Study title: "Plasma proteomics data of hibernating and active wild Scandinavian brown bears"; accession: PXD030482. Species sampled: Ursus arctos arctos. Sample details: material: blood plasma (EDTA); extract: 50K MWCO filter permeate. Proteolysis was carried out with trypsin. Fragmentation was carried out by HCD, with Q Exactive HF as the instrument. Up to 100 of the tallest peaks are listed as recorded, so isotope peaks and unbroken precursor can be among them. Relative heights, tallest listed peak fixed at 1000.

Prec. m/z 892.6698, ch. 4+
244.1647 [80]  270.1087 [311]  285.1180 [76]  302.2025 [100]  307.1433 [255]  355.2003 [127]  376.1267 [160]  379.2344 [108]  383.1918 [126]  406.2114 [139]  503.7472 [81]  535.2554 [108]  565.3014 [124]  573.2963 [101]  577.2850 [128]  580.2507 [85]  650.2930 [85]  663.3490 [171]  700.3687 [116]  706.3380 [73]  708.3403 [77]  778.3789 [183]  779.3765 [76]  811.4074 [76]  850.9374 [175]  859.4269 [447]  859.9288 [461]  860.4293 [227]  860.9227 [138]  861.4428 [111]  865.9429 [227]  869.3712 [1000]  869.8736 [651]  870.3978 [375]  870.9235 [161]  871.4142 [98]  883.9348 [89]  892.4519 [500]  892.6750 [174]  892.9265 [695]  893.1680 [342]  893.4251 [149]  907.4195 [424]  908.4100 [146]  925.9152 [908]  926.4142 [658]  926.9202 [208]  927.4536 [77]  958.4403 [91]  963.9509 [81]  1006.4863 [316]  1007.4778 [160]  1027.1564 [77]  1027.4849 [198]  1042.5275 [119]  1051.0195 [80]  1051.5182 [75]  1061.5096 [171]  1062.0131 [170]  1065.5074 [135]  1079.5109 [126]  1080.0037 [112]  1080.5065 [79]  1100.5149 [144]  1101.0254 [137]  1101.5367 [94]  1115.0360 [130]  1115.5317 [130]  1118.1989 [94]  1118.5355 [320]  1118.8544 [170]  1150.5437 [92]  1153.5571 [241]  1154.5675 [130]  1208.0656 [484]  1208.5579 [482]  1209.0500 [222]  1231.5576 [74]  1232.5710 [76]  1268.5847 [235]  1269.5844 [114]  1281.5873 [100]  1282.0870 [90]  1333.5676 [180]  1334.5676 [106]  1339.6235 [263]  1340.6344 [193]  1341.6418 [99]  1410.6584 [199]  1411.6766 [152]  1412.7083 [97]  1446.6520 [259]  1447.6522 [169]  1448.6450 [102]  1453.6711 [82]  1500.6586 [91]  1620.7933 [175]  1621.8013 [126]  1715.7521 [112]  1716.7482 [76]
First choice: SQC[+57.0215]LSEVERDELPGDLPPLAADFVEDKEVC[+57.0215]K + a sodium ion in place of a proton (+21.982 Da) (site open)
Match confidence: probable
Precursor neutral mass: 3566.650 Da
Interpreted peaks: 307.1433: y2+, 376.1267: b3+, 379.2344: int. PPLA, 406.2114: y3+, 503.7472: y8++, 535.2554: y4+, 565.3014: int. PPLAAD, 577.2850: y9++, 663.3490: y5+, 778.3789: y6+, 779.3765: y6+ iso1, 859.4269: y15++, 859.9288: y15++ iso1, 860.4293: y15++ iso2, 869.3712: b15++, 869.8736: b15++ iso1, 892.6750: precursor++++, 892.9265: precursor++++ iso1, 907.4195: y7+, 925.9152: b16++, 926.4142: b16++ iso1, 926.9202: b16++ iso2, 1006.4863: y8+, 1027.1564: y27+++, 1027.4849: y27+++ iso1, 1061.5096: y19++, 1062.0131: y19++ iso1, 1079.5109: b19++, 1080.0037: b19++ iso1, 1080.5065: b19++ iso2, 1115.0360: b20++, 1115.5317: b20++ iso1, 1118.1989: y29+++, 1118.5355: y29+++ iso1, 1150.5437: b21++, 1153.5571: y9+, 1154.5675: y9+ iso1, 1208.0656: b22++, 1208.5579: b22++ iso1, 1209.0500: b22++ iso2, 1268.5847: y10+, 1269.5844: y10+ iso1, 1281.5873: b23++, 1282.0870: b23++ iso1, 1333.5676: b11+, 1334.5676: b11+ iso1, 1339.6235: y11+, 1340.6344: y11+ iso1, 1341.6418: y11+ iso2, 1410.6584: y12+, 1446.6520: b12+, 1447.6522: b12+ iso1, 1448.6450: b12+ iso2, 1620.7933: y14+, 1621.8013: y14+ iso1